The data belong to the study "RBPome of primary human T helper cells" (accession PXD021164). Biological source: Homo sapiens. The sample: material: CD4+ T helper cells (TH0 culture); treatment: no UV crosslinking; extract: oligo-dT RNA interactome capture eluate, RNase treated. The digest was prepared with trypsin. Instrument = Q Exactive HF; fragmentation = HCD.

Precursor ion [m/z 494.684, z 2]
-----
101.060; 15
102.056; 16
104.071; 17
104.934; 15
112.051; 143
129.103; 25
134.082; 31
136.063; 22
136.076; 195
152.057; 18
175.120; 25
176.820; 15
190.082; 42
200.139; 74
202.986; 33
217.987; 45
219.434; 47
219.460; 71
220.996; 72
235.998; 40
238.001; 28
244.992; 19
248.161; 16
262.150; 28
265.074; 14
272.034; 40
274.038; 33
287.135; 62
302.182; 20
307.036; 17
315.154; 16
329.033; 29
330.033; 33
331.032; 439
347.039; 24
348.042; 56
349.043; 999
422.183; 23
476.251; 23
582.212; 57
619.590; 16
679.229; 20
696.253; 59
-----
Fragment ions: 175.120 y1+ +R; 262.150 y2+ +S; 422.183 y3+ +C[+57.0215]; 582.212 y4+ +C[+57.0215]; 696.253 y5+ +N; 679.229 y5-NH3+; 102.056 a1+; 136.076 Y immonium
Peptide: [+42.0106]-SYNC[+57.0215]C[+57.0215]SR (90%)
Modifications: acetylation on the N-terminus, carbamidomethylation on C4 and carbamidomethylation on C5 | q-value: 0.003 | Residues whose order the peaks leave open: S1-Y2